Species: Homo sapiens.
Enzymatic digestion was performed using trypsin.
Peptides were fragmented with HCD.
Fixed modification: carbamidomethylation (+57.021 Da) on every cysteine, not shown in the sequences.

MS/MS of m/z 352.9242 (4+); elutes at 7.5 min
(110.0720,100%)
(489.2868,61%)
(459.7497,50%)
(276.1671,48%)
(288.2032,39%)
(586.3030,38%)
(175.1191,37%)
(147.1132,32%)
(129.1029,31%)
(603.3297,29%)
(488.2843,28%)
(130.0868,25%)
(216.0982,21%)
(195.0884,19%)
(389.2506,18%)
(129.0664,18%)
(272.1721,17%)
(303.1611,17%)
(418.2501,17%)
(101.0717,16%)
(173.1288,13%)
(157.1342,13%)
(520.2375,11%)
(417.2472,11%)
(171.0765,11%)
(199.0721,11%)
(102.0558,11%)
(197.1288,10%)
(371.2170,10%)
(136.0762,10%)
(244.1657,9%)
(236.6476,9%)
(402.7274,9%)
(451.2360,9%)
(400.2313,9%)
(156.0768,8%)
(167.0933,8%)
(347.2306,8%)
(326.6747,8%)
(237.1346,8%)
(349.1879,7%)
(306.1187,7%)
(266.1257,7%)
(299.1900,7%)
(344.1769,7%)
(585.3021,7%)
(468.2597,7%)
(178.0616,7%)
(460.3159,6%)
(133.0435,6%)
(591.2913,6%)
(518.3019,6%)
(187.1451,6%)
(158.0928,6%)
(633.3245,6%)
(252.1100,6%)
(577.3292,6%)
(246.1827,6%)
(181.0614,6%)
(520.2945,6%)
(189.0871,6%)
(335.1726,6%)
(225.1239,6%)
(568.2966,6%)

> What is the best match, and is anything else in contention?
- AGHNQCSGHLTVK (confidence 0.99)

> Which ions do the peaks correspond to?
101.0717 [a2]; 110.0720 [imm(H)]; 129.0664 [b2]; 129.1029 [y1-H2O]; 130.0868 [y1-NH3]; 133.0435 [imm(C(cam))]; 147.1132 [y1]; 246.1827 [y2]; 266.1257 [b3]; 299.1900 [y5(2+)]; 347.2306 [y3]; 371.2170 [y7(2+)]; 451.2360 [y8(2+)]; 460.3159 [y4]

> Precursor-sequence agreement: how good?
A theoretical m/z of 352.9242 puts the error at 0.0 ppm.

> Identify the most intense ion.
The annotation at m/z 110.0720 is imm(H), which stands for the immonium ion of histidine.